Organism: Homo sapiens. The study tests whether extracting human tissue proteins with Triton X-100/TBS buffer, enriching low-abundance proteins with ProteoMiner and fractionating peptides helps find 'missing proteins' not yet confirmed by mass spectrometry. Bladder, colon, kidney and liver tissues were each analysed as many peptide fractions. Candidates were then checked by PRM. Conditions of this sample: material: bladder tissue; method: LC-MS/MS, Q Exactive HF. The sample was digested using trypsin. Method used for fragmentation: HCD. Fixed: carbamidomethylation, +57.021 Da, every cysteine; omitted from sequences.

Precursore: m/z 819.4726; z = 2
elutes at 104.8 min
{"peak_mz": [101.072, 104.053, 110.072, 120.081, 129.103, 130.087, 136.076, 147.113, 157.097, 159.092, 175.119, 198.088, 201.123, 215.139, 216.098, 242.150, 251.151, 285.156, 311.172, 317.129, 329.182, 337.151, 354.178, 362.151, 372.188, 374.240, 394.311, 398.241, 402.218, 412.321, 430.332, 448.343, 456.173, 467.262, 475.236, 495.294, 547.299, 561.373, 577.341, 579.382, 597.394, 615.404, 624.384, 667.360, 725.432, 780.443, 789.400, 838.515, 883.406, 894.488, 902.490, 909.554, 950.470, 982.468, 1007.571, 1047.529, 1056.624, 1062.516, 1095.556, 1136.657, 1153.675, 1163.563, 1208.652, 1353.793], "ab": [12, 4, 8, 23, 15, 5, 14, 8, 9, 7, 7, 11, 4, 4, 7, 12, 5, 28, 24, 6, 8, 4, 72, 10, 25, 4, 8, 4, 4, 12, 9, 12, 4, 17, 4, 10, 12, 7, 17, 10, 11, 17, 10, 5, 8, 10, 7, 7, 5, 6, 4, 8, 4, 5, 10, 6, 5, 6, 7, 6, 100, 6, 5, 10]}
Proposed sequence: [+43.0058]-LQSLPFALTHLNLK [99%]
Calculated monoisotopic mass: 1636.9301 Da | Mass error: +0.3 ppm | Intensity explained: 64% | Measured neutral mass: 1636.931 Da | Stretches of unproven order: H10-L11, N12-L13
Peak assignments: {"1153.675": "y10", "354.178": "b3-H2O", "285.156": "b2", "372.188": "b3", "311.172": "internal QSL-H2O", "120.081": "imm. F", "577.341": "y10^2", "467.262": "b4-H2O", "129.103": "a1", "101.072": "imm. Q", "198.088": "internal QS-H2O", "624.384": "y5", "1353.793": "y12", "157.097": "b1", "725.432": "y6", "147.113": "y1", "329.182": "internal QSL", "909.554": "y8", "110.072": "imm. H", "216.098": "internal QS", "838.515": "y7", "1136.657": "y10-NH3", "667.360": "internal PFALTH", "130.087": "y1-NH3", "1056.624": "y9", "251.151": "internal HL", "374.240": "y3", "201.123": "internal SL", "215.139": "internal LT"}